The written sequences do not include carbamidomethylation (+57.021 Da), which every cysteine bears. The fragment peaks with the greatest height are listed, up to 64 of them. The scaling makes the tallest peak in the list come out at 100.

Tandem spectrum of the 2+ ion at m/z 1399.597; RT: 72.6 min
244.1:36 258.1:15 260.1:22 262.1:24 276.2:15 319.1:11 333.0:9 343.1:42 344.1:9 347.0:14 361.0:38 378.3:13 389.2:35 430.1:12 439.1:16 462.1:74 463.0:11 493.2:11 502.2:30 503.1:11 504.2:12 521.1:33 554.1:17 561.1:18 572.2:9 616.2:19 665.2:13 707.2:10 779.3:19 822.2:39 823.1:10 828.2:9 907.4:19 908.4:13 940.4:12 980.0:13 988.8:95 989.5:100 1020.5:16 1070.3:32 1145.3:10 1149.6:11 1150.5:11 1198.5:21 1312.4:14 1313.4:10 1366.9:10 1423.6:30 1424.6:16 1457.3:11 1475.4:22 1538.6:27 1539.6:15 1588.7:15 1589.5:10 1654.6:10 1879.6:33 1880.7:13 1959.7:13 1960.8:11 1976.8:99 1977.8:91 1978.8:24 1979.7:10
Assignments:
1976.8 y17
988.8 y17^2
1977.8 y17+i
343.1 b3-18
822.2 b6
361.0 b3
244.1 b2-18
389.2 y3
1879.6 y16
521.1 b4
1423.6 y12
502.2 y4
1538.6 y13
262.1 b2
907.4 y7
779.3 y6
1424.6 y12+i
1020.5 y8
1539.6 y13+i
258.1 y2-18
276.2 y2
665.2 y5
980.0 y17-18^2
1880.7 y16+i
908.4 y7+i
1959.7 y17-17
940.4 y16^2
1149.6 y9
1960.8 y17-17+i
1145.3 b9
823.1 b6+i
707.2 b5
333.0 a3
Proposed sequence: CTVCWDPPEDDGGCEIQNYILEK [99%]
PTMs: only the fixed ones
Monoisotopic mass: 2797.1670 Da
Backbone bonds with an ion: 17 of 22
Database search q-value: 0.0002
From protein: Titin (TTN, Q8WZ42)
Organism: Homo sapiens
Order not shown by the fragments: C1-T2, P8-E9, G12-C14, E22-K23

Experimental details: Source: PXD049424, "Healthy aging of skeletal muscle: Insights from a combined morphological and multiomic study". The origin of the sample is Homo sapiens. Sample conditions: material: skeletal muscle biopsy; clinical group: healthy (no neuromuscular disorder); extract: whole tissue protein lysate, tryptic digest. The peptides result from digestion with trypsin. Instrument: Orbitrap Fusion Lumos; fragmentation: HCD. Low-resolution MS/MS; allow 0.5 m/z on fragment masses.